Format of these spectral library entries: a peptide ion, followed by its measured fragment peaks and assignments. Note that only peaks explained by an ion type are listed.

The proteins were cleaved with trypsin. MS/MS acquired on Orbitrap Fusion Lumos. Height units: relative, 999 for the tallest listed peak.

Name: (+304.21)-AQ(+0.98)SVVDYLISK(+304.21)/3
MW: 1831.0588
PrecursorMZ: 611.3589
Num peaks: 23
136.075 580 Imm-Y
215.102 71 int(VD)
251.102 69 int(DY-CO)
279.097 38 int(DY)
305.213 40 cleaved tag
314.171 29 int(VVD)
376.251 55 b1
451.319 326 y1
505.293 70 b2
538.351 999 y2
574.315 120 b3-H2O
592.325 231 b3
651.434 515 y3
673.383 70 b4-H2O
691.394 477 b4
764.517 97 y4
790.462 119 b5
905.489 967 b6
927.580 11 y5
1040.559 55 a7
1042.604 12 y6
1068.553 234 b7
1181.633 47 b8
Certainty: secure

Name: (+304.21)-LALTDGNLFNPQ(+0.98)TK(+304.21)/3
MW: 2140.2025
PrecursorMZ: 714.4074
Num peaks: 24
120.080 199 Imm-F
217.082 82 int(TD)
227.102 107 int(PQ(+0.98))
287.098 78 int(DGN)
305.214 109 cleaved tag
380.727 144 y4-H2O²⁺
389.735 121 y4²⁺
390.304 67 a1
418.298 187 b1
451.319 428 y1
489.334 513 b2
552.368 779 y2
602.420 638 b3
663.395 182 y3-H2O
681.410 214 y3
685.452 70 b4-H2O
703.462 281 b4
778.462 999 y4
818.490 286 b5
875.512 316 b6
892.508 187 y5
961.560 92 a7
989.555 553 b7
1102.642 169 b8
Certainty: secure

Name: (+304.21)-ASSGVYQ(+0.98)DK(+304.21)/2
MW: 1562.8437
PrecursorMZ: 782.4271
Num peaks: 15
305.214 223 cleaved tag
376.251 500 b1
451.321 999 y1
550.312 215 b3
566.342 379 y2
678.407 281 a5
695.382 235 y3
706.400 484 b5
773.419 266 precursor-H2O²⁺
858.448 480 y4
869.464 398 b6
998.509 211 b7
1014.533 179 y6
1113.530 620 b8
1188.599 337 y8
Certainty: secure

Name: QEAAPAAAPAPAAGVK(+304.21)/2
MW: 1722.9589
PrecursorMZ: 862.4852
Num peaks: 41
141.102 57 int(AP-CO)
169.097 97 int(AP)
240.097 42 b2-H2O
240.134 221 int(AAP)
258.108 103 b2
297.156 64 int(PAAG)
311.134 91 b3-H2O
311.171 213 int(AAPA)
312.118 181 b3-NH3
329.145 318 b3
337.187 57 int(APAP)
382.172 189 b4-H2O
383.156 110 b4-NH3
400.181 111 b4
408.224 97 int(PAAAP)
451.320 434 y1
465.244 36 int(PAPAAG)
479.262 68 int(PAAAPA)
480.210 74 b5-NH3
497.235 96 b5
507.816 85 y8²⁺
543.336 58 y9²⁺
550.259 61 b6-H2O
550.385 72 y2
551.246 88 b6-NH3
568.272 79 b6
607.409 289 y3
622.286 43 b7-NH3
639.307 133 b7
662.898 43 y12²⁺
678.446 234 y4
692.335 77 b8-H2O
710.346 51 b8
749.482 65 y5
846.537 860 y6
917.574 145 y7
1014.625 999 y8
1085.663 206 y9
1156.698 82 y10
1227.738 49 y11
1324.794 188 y12
Certainty: secure

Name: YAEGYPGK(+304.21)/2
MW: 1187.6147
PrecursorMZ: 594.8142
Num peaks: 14
136.076 227 Imm-Y
201.087 36 int(AE)
207.113 132 a2
235.108 128 b2
258.109 80 int(AEG)
305.215 65 cleaved tag
364.149 48 b3
393.177 78 a4
421.172 90 b4
451.320 212 y1
508.340 177 y2
605.394 999 y3
768.453 24 y4
825.480 51 y5
Certainty: secure

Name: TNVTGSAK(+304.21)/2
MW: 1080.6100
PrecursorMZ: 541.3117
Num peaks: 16
188.103 54 a2
201.123 78 int(VT)
214.120 37 int(NV)
216.098 999 b2
305.215 51 cleaved tag
315.166 141 b3
399.187 69 b4-NH3
416.213 53 b4
451.320 414 y1
522.357 343 y2
591.385 42 y3-H2O
609.391 293 y3
666.411 676 y4
749.445 46 y5-H2O
767.457 606 y5
866.531 101 y6
Certainty: secure